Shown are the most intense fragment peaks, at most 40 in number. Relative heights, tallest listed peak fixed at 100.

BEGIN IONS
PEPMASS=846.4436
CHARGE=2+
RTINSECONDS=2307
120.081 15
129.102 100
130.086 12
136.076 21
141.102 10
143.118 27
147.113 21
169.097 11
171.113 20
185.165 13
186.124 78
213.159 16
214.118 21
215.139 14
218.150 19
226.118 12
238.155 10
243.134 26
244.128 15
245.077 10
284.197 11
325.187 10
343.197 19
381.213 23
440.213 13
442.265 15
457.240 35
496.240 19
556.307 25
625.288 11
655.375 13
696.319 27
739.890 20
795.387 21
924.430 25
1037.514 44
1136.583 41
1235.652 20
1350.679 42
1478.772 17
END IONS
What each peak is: y1-H2O (129.102) | a2 (186.124) | y9 (1037.514) | y12 (1350.679) | y10 (1136.583) | b4 (457.240) | y6 (696.319) | internal VA-CO (143.118) | internal LE (243.134) | b5 (556.307) | y8 (924.430) | y3 (381.213) | immonium Y (136.076) | y7 (795.387) | y1 (147.113) | b2 (214.118) | y13++ (739.890) | y11 (1235.652) | internal VA (171.113) | y4 (496.240) | internal VKD (343.197) | y2 (218.150) | y13 (1478.772) | internal VL (213.159) | internal VKDV (442.265) | internal KD (244.128) | internal LE-CO (215.139) | internal VL-CO (185.165) | b6 (655.375) | b4-NH3 (440.213) | y1-NH3 (130.086) | y5 (625.288) | internal ED (245.077) | b3-NH3 (325.187)
Peptide candidates:
1. NVKDVVLEVAEDYAK (confident, 99%)
Monoisotopic mass: 1690.8778 Da | Share of listed intensity explained: 93% | Bond coverage: 13 of 14 | Protein match: Pyruvate synthase subunit PorA (Pyruvate oxidoreductasealpha chain) (POR) (Pyruvic-ferredoxin oxidoreductase subunit alpha) (COPRO5265_1197, B5Y9Q8) | Position in protein: 230-244 | Precursor neutral mass: 1690.873 Da | Residues whose order the peaks leave open: N1-V2

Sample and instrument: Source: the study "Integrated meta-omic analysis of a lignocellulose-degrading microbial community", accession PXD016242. Experimental condition: organism: SEM1b microbial consortium (Ruminiclostridium thermocellum, Coprothermobacter proteolyticus, Methanothermobacter thermautotrophicus and others); material: cells from culture; medium: spruce cellulose medium; time: 13 h. Proteins were subjected to digestion with trypsin. Tandem mass spectra were obtained on Q Exactive by means of HCD fragmentation.